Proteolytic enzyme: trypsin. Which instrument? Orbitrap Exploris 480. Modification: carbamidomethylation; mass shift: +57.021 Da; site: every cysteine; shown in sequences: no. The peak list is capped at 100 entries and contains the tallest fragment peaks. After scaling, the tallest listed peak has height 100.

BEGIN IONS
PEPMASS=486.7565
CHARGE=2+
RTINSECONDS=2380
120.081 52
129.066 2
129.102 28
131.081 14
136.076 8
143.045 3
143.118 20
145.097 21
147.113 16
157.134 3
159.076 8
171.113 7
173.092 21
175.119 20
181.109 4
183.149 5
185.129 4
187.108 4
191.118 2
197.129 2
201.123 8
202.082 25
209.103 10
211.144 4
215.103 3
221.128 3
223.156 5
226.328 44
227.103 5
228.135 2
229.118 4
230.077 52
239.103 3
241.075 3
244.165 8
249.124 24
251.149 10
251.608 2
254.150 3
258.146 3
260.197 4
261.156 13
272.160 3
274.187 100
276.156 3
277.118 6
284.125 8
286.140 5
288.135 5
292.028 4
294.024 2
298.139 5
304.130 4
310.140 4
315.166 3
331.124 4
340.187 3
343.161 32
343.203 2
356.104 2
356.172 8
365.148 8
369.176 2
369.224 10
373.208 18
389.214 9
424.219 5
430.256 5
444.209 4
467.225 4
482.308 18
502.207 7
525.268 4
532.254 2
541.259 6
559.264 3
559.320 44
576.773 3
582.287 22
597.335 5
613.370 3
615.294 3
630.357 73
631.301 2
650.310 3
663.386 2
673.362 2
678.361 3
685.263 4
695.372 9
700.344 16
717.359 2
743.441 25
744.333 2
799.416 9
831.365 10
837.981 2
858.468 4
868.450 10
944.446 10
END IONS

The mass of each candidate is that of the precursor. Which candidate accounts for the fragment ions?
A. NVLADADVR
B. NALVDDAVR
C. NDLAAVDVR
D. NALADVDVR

C = NDLAAVDVR. Compare the matched b and y ions: 4 for A, 3 for B, 9 for C and 4 for D.

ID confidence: fairly confident, 90%
Fragment matches:
- y1, 175.119
- a2, 202.082
- b2, 230.077
- y2, 274.187
- int AVD, 286.140
- a3, 315.166
- b3, 343.161
- y3, 389.214
- b5-H2O, 467.225
- y5, 559.320
- y6, 630.357
- y7, 743.441
- y8, 858.468
Probably co-isolated: EFLGTYNK (2+, m/z 486.25): y1 147.113, y2 261.156, b2 277.118, y3 424.219, y4 525.268, y5 582.287, y6 695.372